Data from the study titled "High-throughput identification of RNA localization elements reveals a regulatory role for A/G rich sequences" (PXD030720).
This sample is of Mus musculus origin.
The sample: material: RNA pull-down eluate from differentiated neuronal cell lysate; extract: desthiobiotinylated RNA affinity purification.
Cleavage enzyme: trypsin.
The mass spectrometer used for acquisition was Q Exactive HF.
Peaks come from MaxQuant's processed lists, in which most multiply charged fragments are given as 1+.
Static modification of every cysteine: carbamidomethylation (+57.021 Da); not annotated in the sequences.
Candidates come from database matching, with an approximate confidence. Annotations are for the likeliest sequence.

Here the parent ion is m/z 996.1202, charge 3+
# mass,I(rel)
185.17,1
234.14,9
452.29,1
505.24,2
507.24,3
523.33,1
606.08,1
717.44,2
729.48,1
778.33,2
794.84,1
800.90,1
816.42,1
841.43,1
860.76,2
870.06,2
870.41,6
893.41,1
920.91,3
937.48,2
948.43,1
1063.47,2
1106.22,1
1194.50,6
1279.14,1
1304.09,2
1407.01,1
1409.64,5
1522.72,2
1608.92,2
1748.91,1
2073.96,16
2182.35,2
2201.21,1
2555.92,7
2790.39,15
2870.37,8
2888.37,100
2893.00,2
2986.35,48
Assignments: y2 +SK = 234.14, y6 = 778.33, y9 +EGV = 1063.47, y14^2 = 794.84, b7 = 893.41
Likeliest peptide: LYMQLDEGSLTFNANPEEGVSYFM[Oxidation]SK
Reliability: 0.60